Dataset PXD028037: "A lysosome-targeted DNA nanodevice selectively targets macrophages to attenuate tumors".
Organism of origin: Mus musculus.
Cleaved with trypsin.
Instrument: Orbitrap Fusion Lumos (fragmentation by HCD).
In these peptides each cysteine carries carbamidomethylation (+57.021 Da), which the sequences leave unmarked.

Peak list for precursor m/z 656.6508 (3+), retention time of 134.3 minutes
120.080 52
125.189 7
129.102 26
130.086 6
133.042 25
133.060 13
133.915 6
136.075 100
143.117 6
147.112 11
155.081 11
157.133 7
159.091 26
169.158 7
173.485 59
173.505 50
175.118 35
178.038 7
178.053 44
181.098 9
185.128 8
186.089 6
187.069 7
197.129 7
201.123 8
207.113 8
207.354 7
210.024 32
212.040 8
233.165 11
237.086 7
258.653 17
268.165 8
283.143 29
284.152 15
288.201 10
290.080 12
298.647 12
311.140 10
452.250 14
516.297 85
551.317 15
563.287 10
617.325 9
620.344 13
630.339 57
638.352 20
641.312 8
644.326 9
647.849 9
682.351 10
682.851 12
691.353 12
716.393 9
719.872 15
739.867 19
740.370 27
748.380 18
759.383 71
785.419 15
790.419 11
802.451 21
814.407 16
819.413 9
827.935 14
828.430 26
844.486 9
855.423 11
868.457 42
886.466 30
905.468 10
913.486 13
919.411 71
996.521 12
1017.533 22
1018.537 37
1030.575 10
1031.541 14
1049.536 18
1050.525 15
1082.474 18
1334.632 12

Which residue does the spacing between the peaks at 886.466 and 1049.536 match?
A difference of 163.070 is observed; it matches tyrosine (Y), residue mass 163.063.

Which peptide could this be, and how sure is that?
VPSPGISFTYCENPMIR
Match confidence: 99%

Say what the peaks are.
| m/z | ion |
|---|---|
| 120.080 | Imm-F |
| 133.042 | Imm-C(cam) |
| 136.075 | Imm-Y |
| 155.081 | internal PG |
| 175.118 | y1 |
| 197.129 | b2 |
| 201.123 | internal IS |
| 258.653 | y4++ |
| 268.165 | internal PGI |
| 288.201 | y2 |
| 290.080 | internal CE |
| 452.250 | internal PSPGI |
| 516.297 | y4 |
| 551.317 | b6 |
| 620.344 | b7-H2O |
| 630.339 | y5 |
| 638.352 | b7 |
| 759.383 | y6 |
| 785.419 | b8 |
| 868.457 | b9-H2O |
| 886.466 | b9 |
| 919.411 | y7 |
| 1049.536 | b10 |
| 1082.474 | y8 |

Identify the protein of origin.
Plexin-B2 (Plxnb2, B2RXS4), residues 973 to 989 (other genes whose proteins hold it: 1).